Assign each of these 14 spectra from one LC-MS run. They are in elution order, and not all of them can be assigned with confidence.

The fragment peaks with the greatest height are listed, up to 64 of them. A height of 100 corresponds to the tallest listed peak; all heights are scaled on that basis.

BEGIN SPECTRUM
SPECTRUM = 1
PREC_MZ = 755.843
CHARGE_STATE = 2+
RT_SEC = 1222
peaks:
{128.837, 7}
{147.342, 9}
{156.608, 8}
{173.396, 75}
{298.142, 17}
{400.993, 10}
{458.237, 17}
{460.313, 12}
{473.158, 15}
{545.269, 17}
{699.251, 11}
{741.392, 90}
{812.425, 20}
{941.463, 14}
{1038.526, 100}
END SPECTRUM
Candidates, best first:
  GADNDPEAPVSPGER: probable
Neutral mass: 1509.671 Da
Fragment assignments:
| m/z | ion |
|---|---|
| 298.142 | internal PEA |
| 458.237 | y4 |
| 473.158 | b5 |
| 545.269 | y5 |
| 699.251 | b7 |
| 741.392 | y7 |
| 812.425 | y8 |
| 941.463 | y9 |
| 1038.526 | y10 |

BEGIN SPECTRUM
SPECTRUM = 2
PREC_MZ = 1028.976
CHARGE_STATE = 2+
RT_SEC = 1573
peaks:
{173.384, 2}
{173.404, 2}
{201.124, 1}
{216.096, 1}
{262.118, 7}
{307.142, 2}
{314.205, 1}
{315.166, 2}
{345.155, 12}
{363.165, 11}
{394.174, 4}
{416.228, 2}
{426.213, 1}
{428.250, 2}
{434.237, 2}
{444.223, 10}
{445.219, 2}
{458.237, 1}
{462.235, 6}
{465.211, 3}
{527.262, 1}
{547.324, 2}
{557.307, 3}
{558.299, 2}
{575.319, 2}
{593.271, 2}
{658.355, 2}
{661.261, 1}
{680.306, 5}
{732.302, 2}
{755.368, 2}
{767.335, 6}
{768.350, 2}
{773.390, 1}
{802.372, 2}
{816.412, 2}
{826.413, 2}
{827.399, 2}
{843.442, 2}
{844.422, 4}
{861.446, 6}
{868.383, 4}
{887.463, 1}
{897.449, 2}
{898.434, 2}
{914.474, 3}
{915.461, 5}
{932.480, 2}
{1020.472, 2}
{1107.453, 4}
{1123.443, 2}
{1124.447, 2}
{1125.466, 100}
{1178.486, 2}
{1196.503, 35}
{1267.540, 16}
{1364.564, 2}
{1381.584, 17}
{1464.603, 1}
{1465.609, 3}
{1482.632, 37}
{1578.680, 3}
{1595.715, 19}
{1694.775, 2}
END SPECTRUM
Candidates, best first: not identified
Neutral mass: 2055.937 Da

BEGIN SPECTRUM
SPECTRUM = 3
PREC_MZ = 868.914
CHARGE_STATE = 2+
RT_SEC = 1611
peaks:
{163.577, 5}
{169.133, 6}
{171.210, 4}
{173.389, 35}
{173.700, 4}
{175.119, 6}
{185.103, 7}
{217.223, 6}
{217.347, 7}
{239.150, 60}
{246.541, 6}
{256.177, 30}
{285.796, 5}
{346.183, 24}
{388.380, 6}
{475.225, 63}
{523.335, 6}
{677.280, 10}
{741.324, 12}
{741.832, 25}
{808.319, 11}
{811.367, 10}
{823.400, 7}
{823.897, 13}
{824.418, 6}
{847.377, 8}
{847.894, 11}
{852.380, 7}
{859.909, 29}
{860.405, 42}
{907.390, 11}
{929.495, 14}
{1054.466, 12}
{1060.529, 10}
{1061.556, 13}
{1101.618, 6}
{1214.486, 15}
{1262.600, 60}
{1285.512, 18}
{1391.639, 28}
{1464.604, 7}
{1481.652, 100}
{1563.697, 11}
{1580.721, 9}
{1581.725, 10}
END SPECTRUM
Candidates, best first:
  VRPVAC[Carbamidomethyl]FVMSDENGR: confident
Neutral mass: 1735.813 Da
Fragment assignments:
| m/z | ion |
|---|---|
| 175.119 | y1 |
| 239.150 | b2-NH3 |
| 256.177 | b2 |
| 346.183 | y3 |
| 475.225 | y4 |
| 523.335 | b5 |
| 677.280 | y6 |
| 741.324 | y13²⁺ |
| 808.319 | y7 |
| 859.909 | precursor-H2O²⁺ |
| 860.405 | precursor-NH3²⁺ |
| 907.390 | y8 |
| 929.495 | b8 |
| 1054.466 | y9 |
| 1060.529 | b9 |
| 1214.486 | y10 |
| 1262.600 | b11 |
| 1285.512 | y11 |
| 1391.639 | b12 |
| 1464.604 | y13-NH3 |
| 1481.652 | y13 |

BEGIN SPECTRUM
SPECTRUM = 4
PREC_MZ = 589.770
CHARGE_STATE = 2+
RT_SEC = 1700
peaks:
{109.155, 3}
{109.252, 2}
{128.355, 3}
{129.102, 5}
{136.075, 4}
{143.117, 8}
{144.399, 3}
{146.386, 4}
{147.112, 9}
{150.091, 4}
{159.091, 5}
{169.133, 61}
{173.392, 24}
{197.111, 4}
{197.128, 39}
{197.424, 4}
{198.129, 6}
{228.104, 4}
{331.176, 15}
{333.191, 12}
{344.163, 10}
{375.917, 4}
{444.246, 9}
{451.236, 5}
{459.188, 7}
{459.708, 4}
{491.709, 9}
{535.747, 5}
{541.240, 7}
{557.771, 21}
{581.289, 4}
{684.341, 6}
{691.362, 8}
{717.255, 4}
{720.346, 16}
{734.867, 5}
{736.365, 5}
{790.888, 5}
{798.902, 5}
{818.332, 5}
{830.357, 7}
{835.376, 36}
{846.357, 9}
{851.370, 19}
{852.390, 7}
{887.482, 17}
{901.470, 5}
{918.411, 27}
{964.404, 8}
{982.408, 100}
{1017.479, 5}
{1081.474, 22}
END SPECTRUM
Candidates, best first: no confident match
Neutral mass: 1177.525 Da

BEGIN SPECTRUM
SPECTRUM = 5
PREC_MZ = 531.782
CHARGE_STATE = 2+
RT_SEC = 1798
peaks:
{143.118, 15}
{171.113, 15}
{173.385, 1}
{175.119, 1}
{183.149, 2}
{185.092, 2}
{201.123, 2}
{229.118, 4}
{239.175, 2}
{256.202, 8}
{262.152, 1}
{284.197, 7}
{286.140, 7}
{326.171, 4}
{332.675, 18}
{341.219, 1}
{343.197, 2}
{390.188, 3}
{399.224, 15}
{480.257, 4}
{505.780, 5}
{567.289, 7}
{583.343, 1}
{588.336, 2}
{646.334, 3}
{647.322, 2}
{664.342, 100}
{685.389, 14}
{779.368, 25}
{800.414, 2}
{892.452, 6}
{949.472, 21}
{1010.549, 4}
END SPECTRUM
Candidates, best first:
  LGLDPSFASR: confident
Neutral mass: 1061.549 Da
Fragment assignments:
| m/z | ion |
|---|---|
| 143.118 | a2 |
| 171.113 | b2 |
| 175.119 | y1 |
| 185.092 | internal PS |
| 201.123 | internal LD-CO |
| 229.118 | internal LD |
| 256.202 | a3 |
| 262.152 | y2 |
| 284.197 | b3 |
| 286.140 | internal GLD |
| 326.171 | internal LDP |
| 332.675 | y6²⁺ |
| 390.188 | y7²⁺ |
| 399.224 | b4 |
| 480.257 | y4 |
| 567.289 | y5 |
| 646.334 | y6-H2O |
| 664.342 | y6 |
| 779.368 | y7 |
| 892.452 | y8 |
| 949.472 | y9 |

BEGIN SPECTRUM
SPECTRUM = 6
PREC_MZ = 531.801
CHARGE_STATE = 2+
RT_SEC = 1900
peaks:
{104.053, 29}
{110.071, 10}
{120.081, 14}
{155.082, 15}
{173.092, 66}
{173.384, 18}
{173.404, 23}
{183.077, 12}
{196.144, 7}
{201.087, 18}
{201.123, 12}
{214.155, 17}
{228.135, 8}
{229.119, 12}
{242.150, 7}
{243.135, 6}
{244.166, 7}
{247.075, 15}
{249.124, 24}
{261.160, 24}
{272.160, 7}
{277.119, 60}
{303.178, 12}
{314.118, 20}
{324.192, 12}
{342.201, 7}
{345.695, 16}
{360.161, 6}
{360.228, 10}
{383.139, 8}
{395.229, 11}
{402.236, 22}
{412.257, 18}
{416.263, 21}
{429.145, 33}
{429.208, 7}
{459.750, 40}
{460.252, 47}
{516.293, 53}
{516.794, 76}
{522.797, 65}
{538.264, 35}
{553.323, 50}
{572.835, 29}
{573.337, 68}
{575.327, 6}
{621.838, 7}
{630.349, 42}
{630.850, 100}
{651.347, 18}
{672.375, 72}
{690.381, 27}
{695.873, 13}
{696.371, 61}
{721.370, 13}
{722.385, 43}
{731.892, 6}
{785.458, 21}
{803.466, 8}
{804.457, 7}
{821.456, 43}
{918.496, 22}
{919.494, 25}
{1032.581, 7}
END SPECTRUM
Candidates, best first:
  QLVAIEFSR: likely
Neutral mass: 1061.587 Da
Fragment assignments:
| m/z | ion |
|---|---|
| 120.081 | immonium F |
| 214.155 | a2 |
| 242.150 | b2 |
| 324.192 | b3-NH3 |
| 395.229 | b4-NH3 |
| 412.257 | b4 |
| 522.797 | precursor-H2O²⁺ |
| 538.264 | y4 |
| 651.347 | y5 |
| 722.385 | y6 |
| 821.456 | y7 |
Looks chimeric with: EAMDLIDLHHLAGR, charge 3, m/z 530.94; its peaks: b2 201.087, y3 303.178, y4 416.263, y5 553.323, y6 690.381, y7 803.466, y8 918.496

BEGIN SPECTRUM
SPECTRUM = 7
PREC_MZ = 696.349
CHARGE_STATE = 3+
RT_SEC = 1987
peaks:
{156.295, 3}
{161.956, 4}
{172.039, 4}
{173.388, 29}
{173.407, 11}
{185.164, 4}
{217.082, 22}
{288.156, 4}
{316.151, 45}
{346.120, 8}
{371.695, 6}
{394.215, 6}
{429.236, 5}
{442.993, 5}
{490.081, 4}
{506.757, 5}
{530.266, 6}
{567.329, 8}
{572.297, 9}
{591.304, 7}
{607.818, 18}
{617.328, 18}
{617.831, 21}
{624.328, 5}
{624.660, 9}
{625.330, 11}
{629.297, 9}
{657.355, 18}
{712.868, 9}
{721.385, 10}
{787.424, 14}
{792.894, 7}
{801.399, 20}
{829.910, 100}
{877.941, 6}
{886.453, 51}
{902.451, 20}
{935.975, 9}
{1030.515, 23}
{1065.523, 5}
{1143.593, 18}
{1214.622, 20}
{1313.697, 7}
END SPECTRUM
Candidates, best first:
  TDVLGC[Carbamidomethyl]QVALQDGYHALAR: confident
Neutral mass: 2086.025 Da
Fragment assignments:
| m/z | ion |
|---|---|
| 217.082 | b2 |
| 288.156 | a3 |
| 316.151 | b3 |
| 346.120 | internal GC[Carbamidomethyl]Q |
| 394.215 | y7²⁺ |
| 429.236 | b4 |
| 506.757 | y9-H2O²⁺ |
| 567.329 | y5 |
| 572.297 | y10²⁺ |
| 591.304 | y16³⁺ |
| 607.818 | y11²⁺ |
| 624.328 | y17³⁺ |
| 624.660 | y17³⁺ M+1 |
| 657.355 | y12²⁺ |
| 712.868 | y13-NH3²⁺ |
| 721.385 | y13²⁺ |
| 787.424 | y7 |
| 792.894 | y14-NH3²⁺ |
| 801.399 | y14²⁺ |
| 829.910 | y15²⁺ |
| 877.941 | y16-NH3²⁺ |
| 886.453 | y16²⁺ |
| 902.451 | y8 |
| 935.975 | y17²⁺ |
| 1030.515 | y9 |
| 1143.593 | y10 |
| 1214.622 | y11 |
| 1313.697 | y12 |

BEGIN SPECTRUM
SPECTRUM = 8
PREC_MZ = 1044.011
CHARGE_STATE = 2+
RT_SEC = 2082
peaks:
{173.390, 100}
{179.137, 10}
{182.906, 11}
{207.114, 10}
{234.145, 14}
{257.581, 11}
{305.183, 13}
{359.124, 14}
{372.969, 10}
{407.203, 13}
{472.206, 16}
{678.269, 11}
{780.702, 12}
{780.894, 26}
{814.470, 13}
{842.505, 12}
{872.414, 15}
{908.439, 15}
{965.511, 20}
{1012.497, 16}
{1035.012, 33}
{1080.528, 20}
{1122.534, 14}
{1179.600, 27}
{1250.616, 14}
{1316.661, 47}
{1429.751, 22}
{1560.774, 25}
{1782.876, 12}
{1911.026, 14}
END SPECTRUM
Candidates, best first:
  ENDLWLHVDGAYGGAALASK: probable
Neutral mass: 2086.007 Da
Fragment assignments:
| m/z | ion |
|---|---|
| 234.145 | y2 |
| 305.183 | y3 |
| 359.124 | b3 |
| 472.206 | b4 |
| 908.439 | b7 |
| 965.511 | y11 |
| 1035.012 | precursor-H2O²⁺ |
| 1080.528 | y12 |
| 1122.534 | b9 |
| 1179.600 | y13 |
| 1316.661 | y14 |
| 1429.751 | y15 |
| 1782.876 | b17 |

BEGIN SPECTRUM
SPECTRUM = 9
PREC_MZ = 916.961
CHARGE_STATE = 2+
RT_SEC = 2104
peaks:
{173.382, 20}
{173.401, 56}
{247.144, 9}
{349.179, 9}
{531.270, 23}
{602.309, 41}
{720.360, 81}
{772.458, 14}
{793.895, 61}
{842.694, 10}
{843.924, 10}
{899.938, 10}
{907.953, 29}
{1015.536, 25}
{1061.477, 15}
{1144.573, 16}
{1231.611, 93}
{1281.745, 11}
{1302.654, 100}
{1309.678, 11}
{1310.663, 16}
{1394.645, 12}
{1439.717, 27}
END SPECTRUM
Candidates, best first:
  FVFHASEQDLEILER: confident
Neutral mass: 1831.907 Da
Fragment assignments:
| m/z | ion |
|---|---|
| 247.144 | b2 |
| 531.270 | b4 |
| 602.309 | b5 |
| 720.360 | y12²⁺ |
| 772.458 | y6 |
| 793.895 | y13²⁺ |
| 907.953 | precursor-H2O²⁺ |
| 1015.536 | y8 |
| 1061.477 | b9 |
| 1144.573 | y9 |
| 1231.611 | y10 |
| 1302.654 | y11 |
| 1439.717 | y12 |

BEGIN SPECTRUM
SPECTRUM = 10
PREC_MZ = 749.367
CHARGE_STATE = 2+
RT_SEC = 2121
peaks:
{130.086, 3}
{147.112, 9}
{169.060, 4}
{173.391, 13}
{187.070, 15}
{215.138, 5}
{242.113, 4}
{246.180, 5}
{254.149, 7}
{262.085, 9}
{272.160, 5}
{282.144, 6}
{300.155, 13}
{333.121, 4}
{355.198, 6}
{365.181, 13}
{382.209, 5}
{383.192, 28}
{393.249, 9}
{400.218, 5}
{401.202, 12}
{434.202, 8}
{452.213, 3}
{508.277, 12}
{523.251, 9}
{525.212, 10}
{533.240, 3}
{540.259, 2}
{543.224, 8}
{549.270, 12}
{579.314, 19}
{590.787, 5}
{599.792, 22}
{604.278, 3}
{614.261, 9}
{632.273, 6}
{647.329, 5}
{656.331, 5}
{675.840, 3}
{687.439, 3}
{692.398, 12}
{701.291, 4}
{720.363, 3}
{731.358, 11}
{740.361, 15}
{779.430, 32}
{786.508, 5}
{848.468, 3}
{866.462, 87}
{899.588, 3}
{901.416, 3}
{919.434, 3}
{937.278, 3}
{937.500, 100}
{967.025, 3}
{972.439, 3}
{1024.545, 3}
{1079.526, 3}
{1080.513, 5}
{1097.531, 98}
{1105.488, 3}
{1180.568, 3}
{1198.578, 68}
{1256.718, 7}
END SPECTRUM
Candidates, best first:
  EGLTC[Carbamidomethyl]ASSLADFVK: confident
Neutral mass: 1496.719 Da
Fragment assignments:
| m/z | ion |
|---|---|
| 130.086 | y1-NH3 |
| 147.112 | y1 |
| 169.060 | b2-H2O |
| 187.070 | b2 |
| 215.138 | internal LT |
| 246.180 | y2 |
| 262.085 | internal TC[Carbamidomethyl] |
| 272.160 | a3 |
| 282.144 | b3-H2O |
| 300.155 | b3 |
| 333.121 | internal TC[Carbamidomethyl]A |
| 383.192 | b4-H2O |
| 393.249 | y3 |
| 401.202 | b4 |
| 508.277 | y4 |
| 540.259 | y10-H2O²⁺ |
| 543.224 | b5-H2O |
| 549.270 | y10²⁺ |
| 579.314 | y5 |
| 590.787 | y11-H2O²⁺ |
| 599.792 | y11²⁺ |
| 604.278 | a6 |
| 614.261 | b6-H2O |
| 632.273 | b6 |
| 647.329 | y12-H2O²⁺ |
| 656.331 | y12²⁺ |
| 675.840 | y13-H2O²⁺ |
| 692.398 | y6 |
| 701.291 | b7-H2O |
| 740.361 | precursor-H2O²⁺ |
| 779.430 | y7 |
| 866.462 | y8 |
| 901.416 | b9-H2O |
| 937.500 | y9 |
| 972.439 | b10-H2O |
| 1079.526 | y10-H2O |
| 1080.513 | y10-NH3 |
| 1097.531 | y10 |
| 1105.488 | b11 |
| 1180.568 | y11-H2O |
| 1198.578 | y11 |

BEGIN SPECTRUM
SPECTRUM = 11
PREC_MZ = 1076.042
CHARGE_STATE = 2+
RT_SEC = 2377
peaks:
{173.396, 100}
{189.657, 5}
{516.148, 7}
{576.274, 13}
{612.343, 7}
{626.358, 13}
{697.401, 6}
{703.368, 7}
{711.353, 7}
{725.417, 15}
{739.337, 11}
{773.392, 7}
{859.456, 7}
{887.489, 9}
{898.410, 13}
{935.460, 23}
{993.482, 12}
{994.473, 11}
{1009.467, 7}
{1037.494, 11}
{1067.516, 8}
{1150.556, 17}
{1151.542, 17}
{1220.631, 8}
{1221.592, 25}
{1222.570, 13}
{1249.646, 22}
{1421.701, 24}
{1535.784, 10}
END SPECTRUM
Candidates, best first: none found
Neutral mass: 2150.069 Da
Part of the spectrum fits: AELNTSLSLANTPVYSNNNK, charge 2, m/z 1075.54; its peaks: y5 576.274, y6 739.337, y8 935.460, y10 1150.556, y11 1221.592, y13 1421.701

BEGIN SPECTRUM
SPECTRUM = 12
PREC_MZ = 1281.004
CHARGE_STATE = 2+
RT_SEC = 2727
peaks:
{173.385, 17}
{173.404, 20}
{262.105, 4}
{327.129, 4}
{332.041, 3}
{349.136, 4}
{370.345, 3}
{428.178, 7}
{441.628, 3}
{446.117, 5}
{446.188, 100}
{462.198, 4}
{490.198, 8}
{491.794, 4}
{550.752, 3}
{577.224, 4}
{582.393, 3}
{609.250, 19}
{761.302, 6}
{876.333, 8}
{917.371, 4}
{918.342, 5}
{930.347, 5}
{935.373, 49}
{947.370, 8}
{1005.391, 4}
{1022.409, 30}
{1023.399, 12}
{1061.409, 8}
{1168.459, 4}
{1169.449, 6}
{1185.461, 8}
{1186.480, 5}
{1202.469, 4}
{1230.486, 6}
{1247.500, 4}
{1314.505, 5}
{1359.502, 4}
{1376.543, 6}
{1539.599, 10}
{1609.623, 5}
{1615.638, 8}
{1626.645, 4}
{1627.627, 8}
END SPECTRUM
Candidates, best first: unidentified
Neutral mass: 2559.993 Da

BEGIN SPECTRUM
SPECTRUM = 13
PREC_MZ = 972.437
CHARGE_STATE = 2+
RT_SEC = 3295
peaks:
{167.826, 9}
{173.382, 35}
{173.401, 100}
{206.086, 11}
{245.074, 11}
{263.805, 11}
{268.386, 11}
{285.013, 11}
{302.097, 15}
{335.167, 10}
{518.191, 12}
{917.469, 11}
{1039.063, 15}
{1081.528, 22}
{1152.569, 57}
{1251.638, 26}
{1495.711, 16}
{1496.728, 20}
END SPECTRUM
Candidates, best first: no confident match
Neutral mass: 1942.859 Da

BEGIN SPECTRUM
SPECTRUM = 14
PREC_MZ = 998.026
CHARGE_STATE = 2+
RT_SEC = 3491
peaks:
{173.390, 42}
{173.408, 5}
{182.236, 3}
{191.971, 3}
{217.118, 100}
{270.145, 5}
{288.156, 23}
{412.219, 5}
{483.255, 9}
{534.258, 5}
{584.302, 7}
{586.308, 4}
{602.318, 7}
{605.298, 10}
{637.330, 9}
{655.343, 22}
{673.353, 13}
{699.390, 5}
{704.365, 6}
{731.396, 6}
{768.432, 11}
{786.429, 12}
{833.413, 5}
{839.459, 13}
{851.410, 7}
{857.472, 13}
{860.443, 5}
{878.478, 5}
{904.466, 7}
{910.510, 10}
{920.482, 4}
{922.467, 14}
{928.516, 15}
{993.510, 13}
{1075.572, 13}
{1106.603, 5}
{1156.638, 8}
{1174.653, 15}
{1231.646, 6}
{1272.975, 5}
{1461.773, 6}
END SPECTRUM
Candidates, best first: no confident match
Neutral mass: 1994.037 Da

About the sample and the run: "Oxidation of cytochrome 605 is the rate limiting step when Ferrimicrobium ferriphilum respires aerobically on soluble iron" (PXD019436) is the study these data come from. Organism(s): Ferrimicrobium acidiphilum DSM 19497. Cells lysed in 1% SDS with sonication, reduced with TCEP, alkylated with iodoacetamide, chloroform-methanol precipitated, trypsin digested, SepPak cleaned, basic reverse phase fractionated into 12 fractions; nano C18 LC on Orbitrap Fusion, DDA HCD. Protease used: trypsin. For these measurements the instrument was Orbitrap Fusion and fragmentation was done by HCD.